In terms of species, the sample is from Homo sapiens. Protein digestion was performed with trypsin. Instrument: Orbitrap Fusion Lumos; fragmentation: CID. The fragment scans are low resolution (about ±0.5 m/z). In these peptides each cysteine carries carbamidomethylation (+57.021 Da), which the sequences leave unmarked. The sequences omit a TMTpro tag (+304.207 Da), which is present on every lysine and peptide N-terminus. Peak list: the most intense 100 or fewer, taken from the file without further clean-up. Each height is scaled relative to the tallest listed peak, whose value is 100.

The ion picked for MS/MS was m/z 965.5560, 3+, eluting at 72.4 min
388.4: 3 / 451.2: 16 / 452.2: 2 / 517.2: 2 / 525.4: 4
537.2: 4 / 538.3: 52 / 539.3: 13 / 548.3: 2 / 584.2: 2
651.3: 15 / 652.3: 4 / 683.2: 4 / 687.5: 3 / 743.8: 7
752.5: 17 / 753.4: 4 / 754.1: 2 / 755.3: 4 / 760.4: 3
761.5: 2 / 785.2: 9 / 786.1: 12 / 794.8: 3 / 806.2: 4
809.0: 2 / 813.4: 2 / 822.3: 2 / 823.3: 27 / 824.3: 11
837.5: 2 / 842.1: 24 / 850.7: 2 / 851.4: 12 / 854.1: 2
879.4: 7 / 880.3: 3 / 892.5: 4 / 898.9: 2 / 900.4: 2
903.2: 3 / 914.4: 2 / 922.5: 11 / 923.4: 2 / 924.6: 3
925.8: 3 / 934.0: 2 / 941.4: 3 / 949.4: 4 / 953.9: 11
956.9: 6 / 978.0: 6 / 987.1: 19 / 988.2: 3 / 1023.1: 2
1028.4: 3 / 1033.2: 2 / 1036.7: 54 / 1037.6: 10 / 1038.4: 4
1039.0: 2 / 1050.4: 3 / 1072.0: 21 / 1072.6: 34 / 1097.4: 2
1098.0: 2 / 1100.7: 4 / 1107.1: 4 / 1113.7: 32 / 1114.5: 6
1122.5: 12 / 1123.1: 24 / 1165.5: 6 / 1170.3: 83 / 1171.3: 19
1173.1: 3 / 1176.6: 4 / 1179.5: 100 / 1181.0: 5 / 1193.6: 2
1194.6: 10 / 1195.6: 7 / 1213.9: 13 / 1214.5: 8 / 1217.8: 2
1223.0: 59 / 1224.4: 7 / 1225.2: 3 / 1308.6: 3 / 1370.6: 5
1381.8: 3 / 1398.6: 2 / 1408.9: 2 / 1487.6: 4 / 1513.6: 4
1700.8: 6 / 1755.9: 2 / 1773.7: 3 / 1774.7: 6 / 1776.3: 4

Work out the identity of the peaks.
451.2 y(1), 452.2 y(1) iso1, 538.3 y(2), 539.3 y(2) iso1, 651.3 y(3), 652.3 y(3) iso1, 683.2 b(4), 687.5 b(11)^2+, 752.5 y(4), 753.4 y(4) iso1, 785.2 b(13)-H2O^2+, 823.3 y(5), 824.3 y(5) iso1, 842.1 b(14)-H2O^2+, 851.4 b(14)^2+, 879.4 b(15)^2+, 922.5 y(6), 987.1 b(17)^2+, 1036.7 b(18)^2+, 1050.4 y(7), 1072.0 b(19)^2+, 1113.7 b(20)-H2O^2+, 1123.1 b(20)^2+, 1170.3 b(21)-H2O^2+, 1176.6 y(9)-H2O, 1179.5 b(21)^2+, 1194.6 y(9), 1195.6 y(9) iso1, 1213.9 b(22)-H2O^2+ or b(22)-NH3^2+, 1223.0 b(22)^2+, 1408.9 y(11), 1700.8 b(14)

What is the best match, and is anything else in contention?
1. SGPHPPATPQVLTIGSQVATLSK (confidence 99%)

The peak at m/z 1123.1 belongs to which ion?
At m/z 1123.1 the ion is b(20)^2+, which denotes the first 20 residues (SGPHPPATPQVLTIGSQVAT), charge 2+.